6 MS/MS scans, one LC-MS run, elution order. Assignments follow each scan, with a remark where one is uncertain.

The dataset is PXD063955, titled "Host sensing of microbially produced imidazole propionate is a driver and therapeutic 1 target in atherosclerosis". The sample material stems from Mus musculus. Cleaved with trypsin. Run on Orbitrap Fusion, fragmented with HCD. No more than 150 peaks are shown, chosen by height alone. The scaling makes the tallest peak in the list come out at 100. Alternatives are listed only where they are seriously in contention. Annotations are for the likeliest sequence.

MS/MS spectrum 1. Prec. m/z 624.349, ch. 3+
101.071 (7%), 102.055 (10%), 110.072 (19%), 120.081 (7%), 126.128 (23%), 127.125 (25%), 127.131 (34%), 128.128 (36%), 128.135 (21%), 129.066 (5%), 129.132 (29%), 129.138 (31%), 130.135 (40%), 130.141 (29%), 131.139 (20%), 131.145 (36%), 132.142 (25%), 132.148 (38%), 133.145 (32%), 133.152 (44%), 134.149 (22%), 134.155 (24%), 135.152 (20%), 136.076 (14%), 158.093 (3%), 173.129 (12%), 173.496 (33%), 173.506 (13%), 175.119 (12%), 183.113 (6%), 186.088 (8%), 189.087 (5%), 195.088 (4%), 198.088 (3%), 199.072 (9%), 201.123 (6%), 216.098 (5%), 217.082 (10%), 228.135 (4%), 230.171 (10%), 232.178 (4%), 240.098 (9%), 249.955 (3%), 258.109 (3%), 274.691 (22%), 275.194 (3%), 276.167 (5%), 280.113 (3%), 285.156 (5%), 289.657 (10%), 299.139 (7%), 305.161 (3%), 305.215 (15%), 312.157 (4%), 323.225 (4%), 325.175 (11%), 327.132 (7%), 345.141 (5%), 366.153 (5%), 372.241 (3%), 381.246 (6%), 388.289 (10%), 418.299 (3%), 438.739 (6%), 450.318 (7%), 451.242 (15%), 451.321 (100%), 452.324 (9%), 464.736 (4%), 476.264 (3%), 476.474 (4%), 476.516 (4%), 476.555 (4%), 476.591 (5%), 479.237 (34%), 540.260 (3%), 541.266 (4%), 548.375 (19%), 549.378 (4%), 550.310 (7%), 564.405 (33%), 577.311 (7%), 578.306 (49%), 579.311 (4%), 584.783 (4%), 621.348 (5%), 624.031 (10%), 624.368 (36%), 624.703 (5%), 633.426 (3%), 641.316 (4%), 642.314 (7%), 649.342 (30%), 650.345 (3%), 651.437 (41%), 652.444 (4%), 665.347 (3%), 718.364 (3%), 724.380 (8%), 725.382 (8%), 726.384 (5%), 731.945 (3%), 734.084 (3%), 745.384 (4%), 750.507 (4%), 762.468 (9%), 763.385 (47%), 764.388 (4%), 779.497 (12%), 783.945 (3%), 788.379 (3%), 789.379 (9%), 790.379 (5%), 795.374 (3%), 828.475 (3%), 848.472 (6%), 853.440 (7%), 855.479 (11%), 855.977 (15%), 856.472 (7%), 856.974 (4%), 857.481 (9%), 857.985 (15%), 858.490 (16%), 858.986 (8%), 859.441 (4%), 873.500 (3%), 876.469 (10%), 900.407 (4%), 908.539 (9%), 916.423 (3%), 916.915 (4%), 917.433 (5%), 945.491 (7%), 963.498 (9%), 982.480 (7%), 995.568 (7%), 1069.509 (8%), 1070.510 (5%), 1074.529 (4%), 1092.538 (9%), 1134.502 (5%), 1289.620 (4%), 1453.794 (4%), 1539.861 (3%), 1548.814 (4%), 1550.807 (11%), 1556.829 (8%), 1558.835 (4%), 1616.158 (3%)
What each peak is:
- 101.071: immonium Q
- 102.055: immonium E
- 110.072: immonium H
- 126.128: tag reporter
- 127.125: tag reporter
- 127.131: tag reporter
- 128.128: tag reporter
- 128.135: tag reporter
- 129.132: tag reporter
- 129.138: tag reporter
- 130.135: tag reporter
- 130.141: tag reporter
- 131.139: tag reporter
- 131.145: tag reporter
- 132.142: tag reporter
- 132.148: tag reporter
- 133.145: tag reporter
- 133.152: tag reporter
- 134.149: tag reporter
- 134.155: tag reporter
- 135.152: tag reporter
- 158.093: internal AN-CO
- 173.129: internal LS-CO
- 183.113: internal LS-H2O
- 186.088: internal AN
- 189.087: internal SE-CO
- 195.088: b2
- 198.088: internal QS-H2O
- 199.072: internal SE-H2O
- 201.123: internal LS
- 216.098: internal QS
- 217.082: internal SE
- 228.135: internal NL
- 240.098: internal EQ-H2O
- 258.109: internal EQ
- 285.156: internal VAN
- 289.657: b7^2+
- 305.215: intact tag
- 325.175: b8^2+
- 327.132: internal SEQ-H2O
- 345.141: internal SEQ
- 366.153: b5
- 381.246: y4-H2O^2+
- 438.739: b10^2+
- 451.242: a6
- 451.321: y1
- 452.324: y1 13C
- 479.237: b6
- 550.310: a7
- 564.405: y2
- 578.306: b7
- 579.311: b7 13C
- 621.348: a8
- 633.426: y3-H2O
- 649.342: b8
- 650.345: b8 13C
- 651.437: y3
- 652.444: y3 13C
- 762.468: y4-NH3
- 763.385: b9
- 764.388: b9 13C
- 779.497: y4
- 848.472: a10
- 859.441: b10-NH3
- 876.469: b10
- 908.539: y5
- 945.491: b11-H2O
- 963.498: b11
- 995.568: y6
- 1074.529: b12-H2O
- 1092.538: b12
- 1289.620: b14-H2O
Best match: HGGGGIVANLSEQSLK(tmtpro), near certain
Mods: a TMTpro tag on K16
Calculated monoisotopic mass: 1870.0233 Da
Residues the ladder does not order: H1-G2

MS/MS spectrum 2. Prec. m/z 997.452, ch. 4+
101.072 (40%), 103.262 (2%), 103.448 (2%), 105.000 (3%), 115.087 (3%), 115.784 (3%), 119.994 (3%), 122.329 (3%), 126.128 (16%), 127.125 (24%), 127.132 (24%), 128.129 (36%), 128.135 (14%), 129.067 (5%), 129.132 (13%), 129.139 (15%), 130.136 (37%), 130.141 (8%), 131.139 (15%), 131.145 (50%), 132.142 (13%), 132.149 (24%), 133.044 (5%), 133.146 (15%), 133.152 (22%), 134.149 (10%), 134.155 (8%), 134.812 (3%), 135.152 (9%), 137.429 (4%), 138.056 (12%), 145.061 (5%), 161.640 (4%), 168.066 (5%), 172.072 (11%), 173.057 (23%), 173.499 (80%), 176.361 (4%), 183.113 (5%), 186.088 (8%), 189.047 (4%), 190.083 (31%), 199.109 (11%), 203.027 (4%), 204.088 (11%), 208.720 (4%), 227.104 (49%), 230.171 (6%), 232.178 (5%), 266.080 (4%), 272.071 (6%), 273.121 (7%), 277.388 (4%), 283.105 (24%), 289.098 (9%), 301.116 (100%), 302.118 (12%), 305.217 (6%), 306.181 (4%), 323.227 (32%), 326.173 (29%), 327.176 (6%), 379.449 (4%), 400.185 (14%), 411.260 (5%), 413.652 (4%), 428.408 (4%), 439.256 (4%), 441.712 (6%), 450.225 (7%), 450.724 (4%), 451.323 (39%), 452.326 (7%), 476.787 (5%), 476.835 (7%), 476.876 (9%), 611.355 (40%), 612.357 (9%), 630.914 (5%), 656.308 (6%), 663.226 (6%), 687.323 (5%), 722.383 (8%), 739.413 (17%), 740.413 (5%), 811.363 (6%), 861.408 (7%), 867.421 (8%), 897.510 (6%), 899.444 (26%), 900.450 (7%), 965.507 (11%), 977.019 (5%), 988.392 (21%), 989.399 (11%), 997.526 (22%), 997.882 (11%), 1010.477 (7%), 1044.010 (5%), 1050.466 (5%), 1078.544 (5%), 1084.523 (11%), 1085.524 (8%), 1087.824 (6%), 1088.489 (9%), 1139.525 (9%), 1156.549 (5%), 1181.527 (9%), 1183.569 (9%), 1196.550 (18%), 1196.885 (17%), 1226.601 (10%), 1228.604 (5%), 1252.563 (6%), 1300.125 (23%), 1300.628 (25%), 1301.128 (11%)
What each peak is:
- 101.072: immonium Q
- 126.128: tag reporter
- 127.125: tag reporter
- 127.132: tag reporter
- 128.129: tag reporter
- 128.135: tag reporter
- 129.132: tag reporter
- 129.139: tag reporter
- 130.136: tag reporter
- 130.141: tag reporter
- 131.139: tag reporter
- 131.145: tag reporter
- 132.142: tag reporter
- 132.149: tag reporter
- 133.044: immonium C(cam)
- 133.146: tag reporter
- 133.152: tag reporter
- 134.149: tag reporter
- 134.155: tag reporter
- 135.152: tag reporter
- 305.217: intact tag
- 306.181: y2^2+
- 441.712: y4-NH3^2+
- 450.225: y4^2+
- 450.724: y4^2+ 13C
- 451.323: y1
- 452.326: y1 13C
- 611.355: y2
- 612.357: y2 13C
- 722.383: y3-NH3
- 739.413: y3
- 740.413: y3 13C
- 899.444: y4
- 900.450: y4 13C
- 1010.477: y5-NH3
- 1084.523: y6
- 1085.524: y6 13C
- 1226.601: y8
Best match: (tmtpro)-DGQVPEVLGC(cam)GC(cam)DPHGSISSQC(cam)DAAGQC(cam)QC(cam)K(tmtpro) isolated at M+1, toss-up

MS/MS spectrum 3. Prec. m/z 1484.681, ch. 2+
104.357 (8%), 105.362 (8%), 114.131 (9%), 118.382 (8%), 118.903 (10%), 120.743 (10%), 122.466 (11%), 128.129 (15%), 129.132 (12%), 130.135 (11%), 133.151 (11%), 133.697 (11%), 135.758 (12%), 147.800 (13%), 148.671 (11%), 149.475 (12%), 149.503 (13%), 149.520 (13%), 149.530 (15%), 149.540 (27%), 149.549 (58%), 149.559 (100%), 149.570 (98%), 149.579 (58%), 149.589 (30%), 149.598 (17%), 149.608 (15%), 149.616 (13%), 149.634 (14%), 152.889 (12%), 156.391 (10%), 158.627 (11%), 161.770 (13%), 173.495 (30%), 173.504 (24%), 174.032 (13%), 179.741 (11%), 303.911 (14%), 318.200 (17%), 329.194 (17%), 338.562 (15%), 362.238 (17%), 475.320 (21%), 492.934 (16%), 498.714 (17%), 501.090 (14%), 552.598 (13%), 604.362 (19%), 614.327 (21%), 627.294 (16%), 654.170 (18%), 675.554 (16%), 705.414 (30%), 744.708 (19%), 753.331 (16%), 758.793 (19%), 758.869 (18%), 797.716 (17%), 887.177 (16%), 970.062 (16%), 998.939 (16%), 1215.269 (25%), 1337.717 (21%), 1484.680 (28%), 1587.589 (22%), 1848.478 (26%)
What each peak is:
- 128.129: tag reporter
- 129.132: tag reporter
- 130.135: tag reporter
- 133.151: tag reporter
- 329.194: y3
- 362.238: b1
- 475.320: b2
- 604.362: b3
- 614.327: y6
- 705.414: b4
Best match: (tmtpro)-GIETPQC(cam)DQSTGQC(cam)VC(cam)VEGVEGPR isolated at M+1, likely

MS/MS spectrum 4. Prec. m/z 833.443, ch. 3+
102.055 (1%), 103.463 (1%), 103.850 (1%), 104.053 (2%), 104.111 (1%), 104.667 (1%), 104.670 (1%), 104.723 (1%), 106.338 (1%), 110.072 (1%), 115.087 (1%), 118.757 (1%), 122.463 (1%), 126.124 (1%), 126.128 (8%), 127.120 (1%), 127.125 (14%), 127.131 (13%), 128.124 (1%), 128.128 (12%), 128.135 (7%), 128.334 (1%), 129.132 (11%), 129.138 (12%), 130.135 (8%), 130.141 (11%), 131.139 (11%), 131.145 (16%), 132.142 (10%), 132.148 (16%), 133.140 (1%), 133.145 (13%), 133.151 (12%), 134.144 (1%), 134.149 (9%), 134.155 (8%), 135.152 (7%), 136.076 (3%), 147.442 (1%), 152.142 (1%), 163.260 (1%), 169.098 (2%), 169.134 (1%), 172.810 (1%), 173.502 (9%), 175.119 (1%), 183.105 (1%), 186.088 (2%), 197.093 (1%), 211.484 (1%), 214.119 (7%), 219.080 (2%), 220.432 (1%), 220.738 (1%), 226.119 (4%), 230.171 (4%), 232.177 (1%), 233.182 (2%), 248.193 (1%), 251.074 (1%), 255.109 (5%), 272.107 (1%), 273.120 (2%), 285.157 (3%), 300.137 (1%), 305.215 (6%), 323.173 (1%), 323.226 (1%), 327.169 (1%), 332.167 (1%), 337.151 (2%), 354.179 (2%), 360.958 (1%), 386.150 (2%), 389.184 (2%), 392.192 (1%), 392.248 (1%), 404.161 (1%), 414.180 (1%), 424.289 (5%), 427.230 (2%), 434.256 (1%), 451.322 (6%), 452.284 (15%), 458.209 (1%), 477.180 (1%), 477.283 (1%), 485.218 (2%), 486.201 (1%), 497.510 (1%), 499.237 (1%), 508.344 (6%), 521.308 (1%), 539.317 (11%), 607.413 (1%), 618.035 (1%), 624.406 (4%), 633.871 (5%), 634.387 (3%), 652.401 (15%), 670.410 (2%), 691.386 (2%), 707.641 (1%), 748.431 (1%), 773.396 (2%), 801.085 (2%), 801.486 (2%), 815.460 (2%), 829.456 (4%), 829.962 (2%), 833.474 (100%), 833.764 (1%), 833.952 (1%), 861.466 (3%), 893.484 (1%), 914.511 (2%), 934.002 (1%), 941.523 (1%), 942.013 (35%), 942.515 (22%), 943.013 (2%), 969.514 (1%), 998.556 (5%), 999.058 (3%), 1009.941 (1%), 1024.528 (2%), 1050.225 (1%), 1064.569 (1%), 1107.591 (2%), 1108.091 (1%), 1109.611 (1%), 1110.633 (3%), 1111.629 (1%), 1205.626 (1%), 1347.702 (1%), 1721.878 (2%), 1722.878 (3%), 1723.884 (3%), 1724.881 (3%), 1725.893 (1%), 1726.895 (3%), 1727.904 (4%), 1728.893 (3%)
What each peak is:
- 104.053: immonium M
- 126.124: tag reporter
- 126.128: tag reporter
- 127.120: tag reporter
- 127.125: tag reporter
- 127.131: tag reporter
- 128.124: tag reporter
- 128.128: tag reporter
- 128.135: tag reporter
- 129.132: tag reporter
- 129.138: tag reporter
- 130.135: tag reporter
- 130.141: tag reporter
- 131.139: tag reporter
- 131.145: tag reporter
- 132.142: tag reporter
- 132.148: tag reporter
- 133.140: tag reporter
- 133.145: tag reporter
- 133.151: tag reporter
- 134.144: tag reporter
- 134.149: tag reporter
- 134.155: tag reporter
- 135.152: tag reporter
- 136.076: immonium Y
- 197.093: b2-NH3
- 214.119: b2
- 255.109: internal NAS-H2O
- 273.120: internal NAS
- 285.157: b3
- 305.215: intact tag
- 332.167: internal SML
- 354.179: b4-H2O
- 389.184: internal PQY
- 404.161: internal NASM
- 451.322: y1
- 485.218: b5-H2O
- 486.201: b5-NH3
- 508.344: y2
- 607.413: y3
- 633.871: y8^2+
- 691.386: y9^2+
- 773.396: internal PQYIDR
- 829.456: y11^2+
- 829.962: y11^2+ 13C
- 893.484: y12^2+
- 914.511: y5
- 942.013: y13^2+
- 942.515: y13^2+ 13C
- 943.013: y13^2+ 13C2
- 998.556: y14^2+
- 999.058: y14^2+ 13C
- 1107.591: y16^2+
- 1108.091: y16^2+ 13C
- 1110.633: y7
- 1111.629: y7 13C
Best match: VNASMLPQYIDRPVC(cam)FVGK(tmtpro), near certain
Mods: carbamidomethylation on C15 and a TMTpro tag on K19
Calculated monoisotopic mass: 2497.3146 Da
Residues the ladder does not order: V1-N2, S4-M5, Y9-I10, P13-V14, C15-F16

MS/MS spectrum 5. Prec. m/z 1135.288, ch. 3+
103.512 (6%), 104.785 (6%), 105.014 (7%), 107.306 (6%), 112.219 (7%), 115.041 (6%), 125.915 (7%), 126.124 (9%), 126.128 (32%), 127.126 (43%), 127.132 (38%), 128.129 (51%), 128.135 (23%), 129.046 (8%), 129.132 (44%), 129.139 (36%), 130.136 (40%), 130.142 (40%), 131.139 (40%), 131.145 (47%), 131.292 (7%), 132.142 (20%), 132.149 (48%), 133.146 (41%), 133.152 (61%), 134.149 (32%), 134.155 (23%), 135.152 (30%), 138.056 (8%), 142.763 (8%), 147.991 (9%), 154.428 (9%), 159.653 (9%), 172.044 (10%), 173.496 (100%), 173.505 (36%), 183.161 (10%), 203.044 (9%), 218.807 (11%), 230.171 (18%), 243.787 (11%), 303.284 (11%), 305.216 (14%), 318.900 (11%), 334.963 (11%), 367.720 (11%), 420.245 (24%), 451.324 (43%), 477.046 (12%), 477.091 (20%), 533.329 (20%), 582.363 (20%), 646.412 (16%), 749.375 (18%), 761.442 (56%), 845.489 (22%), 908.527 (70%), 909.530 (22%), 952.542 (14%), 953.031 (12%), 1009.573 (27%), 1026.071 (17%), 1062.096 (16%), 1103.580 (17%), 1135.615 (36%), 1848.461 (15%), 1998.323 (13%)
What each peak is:
- 126.124: tag reporter
- 126.128: tag reporter
- 127.126: tag reporter
- 127.132: tag reporter
- 128.129: tag reporter
- 128.135: tag reporter
- 129.132: tag reporter
- 129.139: tag reporter
- 130.136: tag reporter
- 130.142: tag reporter
- 131.139: tag reporter
- 131.145: tag reporter
- 132.142: tag reporter
- 132.149: tag reporter
- 133.146: tag reporter
- 133.152: tag reporter
- 134.149: tag reporter
- 134.155: tag reporter
- 135.152: tag reporter
- 305.216: intact tag
- 420.245: b1
- 451.324: y1
- 533.329: b2
- 582.363: y2
- 646.412: b3
- 761.442: b4
- 845.489: b10^2+
- 908.527: y5
- 909.530: y5 13C
- 952.542: b12^2+
- 1009.573: y6
- 1026.071: b13^2+
Best match: (tmtpro)-DLLN(deam)GVK(tmtpro)PQDVDFATTATPTQMK(tmtpro), near certain
Mods: a TMTpro tag on the N-terminus, deamidation on N4, a TMTpro tag on K7 and a TMTpro tag on K23
Calculated monoisotopic mass: 3402.8526 Da
Residues the ladder does not order: G5-D10, V11-D12, A14-A17, P19-Q21

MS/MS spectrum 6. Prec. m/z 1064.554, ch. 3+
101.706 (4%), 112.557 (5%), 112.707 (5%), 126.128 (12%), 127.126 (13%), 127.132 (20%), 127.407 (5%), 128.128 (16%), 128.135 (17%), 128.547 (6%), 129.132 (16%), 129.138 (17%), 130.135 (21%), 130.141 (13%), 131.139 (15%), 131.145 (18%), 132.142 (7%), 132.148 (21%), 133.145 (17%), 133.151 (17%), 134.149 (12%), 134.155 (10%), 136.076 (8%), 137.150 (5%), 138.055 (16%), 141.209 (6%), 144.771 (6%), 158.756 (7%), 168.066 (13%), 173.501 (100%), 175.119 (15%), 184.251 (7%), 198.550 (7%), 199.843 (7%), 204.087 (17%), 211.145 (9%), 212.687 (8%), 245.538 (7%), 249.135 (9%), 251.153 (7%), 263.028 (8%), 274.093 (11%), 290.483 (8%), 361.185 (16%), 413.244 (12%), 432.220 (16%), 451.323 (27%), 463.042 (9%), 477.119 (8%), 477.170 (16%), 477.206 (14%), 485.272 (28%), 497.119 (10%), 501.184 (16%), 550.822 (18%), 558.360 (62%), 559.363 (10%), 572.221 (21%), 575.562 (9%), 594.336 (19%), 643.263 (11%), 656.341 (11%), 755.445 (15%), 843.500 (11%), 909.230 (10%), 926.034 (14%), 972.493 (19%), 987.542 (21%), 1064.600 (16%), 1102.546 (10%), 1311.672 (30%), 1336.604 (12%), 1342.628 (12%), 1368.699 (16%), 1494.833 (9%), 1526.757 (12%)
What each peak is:
- 126.128: tag reporter
- 127.126: tag reporter
- 127.132: tag reporter
- 128.128: tag reporter
- 128.135: tag reporter
- 129.132: tag reporter
- 129.138: tag reporter
- 130.135: tag reporter
- 130.141: tag reporter
- 131.139: tag reporter
- 131.145: tag reporter
- 132.142: tag reporter
- 132.148: tag reporter
- 133.145: tag reporter
- 133.151: tag reporter
- 134.149: tag reporter
- 134.155: tag reporter
- 175.119: y1
- 361.185: y3
- 432.220: y4
- 477.206: internal SEM(ox)L
- 558.360: b3
- 559.363: b3 13C
- 656.341: y12^2+
- 755.445: y7
- 843.500: b6
- 972.493: y9
- 987.542: b8
- 1311.672: y12
- 1368.699: y13
- 1526.757: y15
Best match: (tmtpro)-GPVPSTSGLSSEM(ox)LASGPIEGC(cam)PLLAGER isolated at M+2, very likely
Mods: a TMTpro tag on the N-terminus, oxidation on M13 and carbamidomethylation on C22
Calculated monoisotopic mass: 3188.6018 Da
Residues the ladder does not order: G1-V3, P4-T6, S7-G8, L9-L14, A15-S16, P18-E20, G21-C22, P23-L25, G27-E28